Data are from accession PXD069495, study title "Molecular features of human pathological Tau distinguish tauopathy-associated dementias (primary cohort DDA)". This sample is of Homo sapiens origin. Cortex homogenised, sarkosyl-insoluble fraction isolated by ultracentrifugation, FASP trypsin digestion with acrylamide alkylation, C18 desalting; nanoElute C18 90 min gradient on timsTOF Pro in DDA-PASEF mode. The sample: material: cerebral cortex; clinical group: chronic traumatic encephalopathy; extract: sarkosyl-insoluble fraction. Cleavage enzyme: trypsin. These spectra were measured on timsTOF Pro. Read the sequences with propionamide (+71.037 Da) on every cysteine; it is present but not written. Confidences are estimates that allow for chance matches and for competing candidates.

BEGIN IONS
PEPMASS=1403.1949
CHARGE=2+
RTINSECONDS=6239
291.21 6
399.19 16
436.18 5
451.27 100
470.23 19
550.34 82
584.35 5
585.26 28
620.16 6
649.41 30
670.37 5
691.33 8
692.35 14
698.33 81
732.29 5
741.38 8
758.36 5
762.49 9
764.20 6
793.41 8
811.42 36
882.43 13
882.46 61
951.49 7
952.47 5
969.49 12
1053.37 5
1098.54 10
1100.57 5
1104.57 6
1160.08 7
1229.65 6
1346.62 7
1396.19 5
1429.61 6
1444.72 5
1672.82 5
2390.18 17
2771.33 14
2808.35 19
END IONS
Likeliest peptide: QTSVADLLASFNDQSTSDYLVVYLR
Probability: 90%
Monoisotopic mass: 2804.3869 Da
Precursor mass error: -4.1 ppm
Bonds covered: 7 of 24
From protein: Ubiquitin thioesterase OTUB1 (OTUB1, Q96FW1)
Protein positions: 152-176
Measured neutral mass: 2804.375 Da
Order not fixed by the main ion series: Q1-V4, D6-F11, N12-Y19, Y23-R25
Labelled peaks:
- 399.19: b4-NH3
- 451.27: y3
- 470.23: b5-NH3
- 550.34: y4
- 585.26: b6-NH3
- 649.41: y5
- 698.33: b7-NH3
- 762.49: y6
- 811.42: b8-NH3
- 882.46: b9-NH3
- 969.49: b10-NH3
- 1160.08: y20(2+)
- 1672.82: y14
- 2390.18: y21